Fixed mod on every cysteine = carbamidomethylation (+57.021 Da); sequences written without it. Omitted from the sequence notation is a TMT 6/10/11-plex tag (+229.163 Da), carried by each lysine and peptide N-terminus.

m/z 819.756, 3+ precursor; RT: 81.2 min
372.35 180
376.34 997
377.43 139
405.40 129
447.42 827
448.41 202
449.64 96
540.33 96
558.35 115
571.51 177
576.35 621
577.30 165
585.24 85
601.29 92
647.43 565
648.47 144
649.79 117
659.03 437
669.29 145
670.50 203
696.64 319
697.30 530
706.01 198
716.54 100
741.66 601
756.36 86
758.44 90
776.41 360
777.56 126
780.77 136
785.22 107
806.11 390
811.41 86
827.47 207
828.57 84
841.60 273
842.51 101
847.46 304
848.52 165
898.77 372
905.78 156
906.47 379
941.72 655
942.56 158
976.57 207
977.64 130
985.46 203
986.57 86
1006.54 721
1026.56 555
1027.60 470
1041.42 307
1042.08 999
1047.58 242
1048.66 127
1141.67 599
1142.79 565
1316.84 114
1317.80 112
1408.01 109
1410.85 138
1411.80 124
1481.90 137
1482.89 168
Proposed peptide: AAPAESAAQDPTAAEAEAEAK
How sure: 99%
Calculated mass: 2456.2437 Da
Intensity explained: 66%
Bonds covered: 17 of 20
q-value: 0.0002
Protein's organism: Paratrimastix pyriformis
Neutral mass: 2456.246 Da
Ions assigned:
376.34 → y1
447.42 → y2
576.35 → y3
647.43 → y4
776.41 → y5
847.46 → y6
976.57 → y7
1047.58 → y8
1316.84 → y11
659.03 → y11(2+)
716.54 → y12(2+)
780.77 → y13(2+)
372.35 → b2
540.33 → b4
669.29 → b5
756.36 → b6
827.47 → b7
1026.56 → b9
1141.67 → b10
571.51 → b10(2+)
670.50 → b12(2+)
1410.85 → b13
706.01 → b13(2+)
1481.90 → b14
741.66 → b14(2+)
806.11 → b15(2+)
841.60 → b16(2+)
941.72 → b18(2+)
1041.42 → b20(2+)
558.35 → y3-18
758.44 → y5-18
377.43 → y1 13C
448.41 → y2 13C
577.30 → y3 13C
648.47 → y4 13C
777.56 → y5 13C
828.57 → b7 13C
848.52 → y6 13C
977.64 → y7 13C
1048.66 → y8 13C
1317.80 → y11 13C
1411.80 → b13 13C

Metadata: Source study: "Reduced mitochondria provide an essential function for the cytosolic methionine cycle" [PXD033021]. The sample under study is from Paratrimastix pyriformis. Experimental condition: material: cells; tmt channels: differential centrifugation subcellular fractions (LOPIT). Digestion protease: trypsin. Fragment spectra were generated by CID and measured on Orbitrap Fusion. Expect fragment mass errors of up to 0.5 m/z.